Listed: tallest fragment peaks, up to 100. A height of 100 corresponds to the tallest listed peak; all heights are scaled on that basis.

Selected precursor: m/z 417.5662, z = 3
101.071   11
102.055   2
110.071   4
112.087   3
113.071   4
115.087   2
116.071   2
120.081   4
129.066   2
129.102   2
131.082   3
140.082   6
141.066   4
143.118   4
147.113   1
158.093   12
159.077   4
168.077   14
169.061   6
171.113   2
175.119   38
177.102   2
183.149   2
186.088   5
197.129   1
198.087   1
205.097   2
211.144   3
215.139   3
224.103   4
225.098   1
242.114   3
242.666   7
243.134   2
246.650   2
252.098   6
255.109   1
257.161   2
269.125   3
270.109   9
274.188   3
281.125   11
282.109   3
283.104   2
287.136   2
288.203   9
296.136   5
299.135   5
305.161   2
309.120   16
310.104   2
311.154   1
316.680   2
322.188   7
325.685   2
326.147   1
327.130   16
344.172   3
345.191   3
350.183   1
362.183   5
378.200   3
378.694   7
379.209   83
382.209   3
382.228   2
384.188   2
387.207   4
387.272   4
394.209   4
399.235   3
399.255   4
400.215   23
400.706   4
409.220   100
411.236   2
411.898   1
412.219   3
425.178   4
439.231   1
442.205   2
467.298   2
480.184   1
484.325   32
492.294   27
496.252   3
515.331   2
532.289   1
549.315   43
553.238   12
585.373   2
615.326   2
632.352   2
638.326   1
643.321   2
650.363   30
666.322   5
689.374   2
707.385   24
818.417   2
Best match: (cam)-THEQLTPLVR (fair); TH(cam)EQLTPLVR (speculative)
Positional isomers that this scan does not fully resolve.
Source protein: Apolipoprotein A-II (Apoa2, P09813)
Organism: Mus musculus
Precursor neutral mass: 1249.677 Da
Peak annotations, assuming the first:
- 175.119: y1
- 484.325: y4
- 553.238: b4
- 158.093: y1-NH3
- 101.071: imm(Q)
- 242.666: y4^2+
- 296.136: b2
- 666.322: b5
- 387.272: y3
- 159.077: b1
- 425.178: b3
- 110.071: imm(H)
- 274.188: y2
- 131.082: a1
- 112.087: imm(R-NH3)
- 102.055: imm(E)
- 384.188: b6^2+
- 467.298: y4-NH3
- 585.373: y5
- 257.161: y2-NH3
- 638.326: a5

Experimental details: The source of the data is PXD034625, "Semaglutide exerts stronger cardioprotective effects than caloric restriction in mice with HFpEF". The sample comes from Mus musculus. Sample conditions: material: blood plasma. Cleavage enzyme: trypsin. Peptides were fragmented with HCD.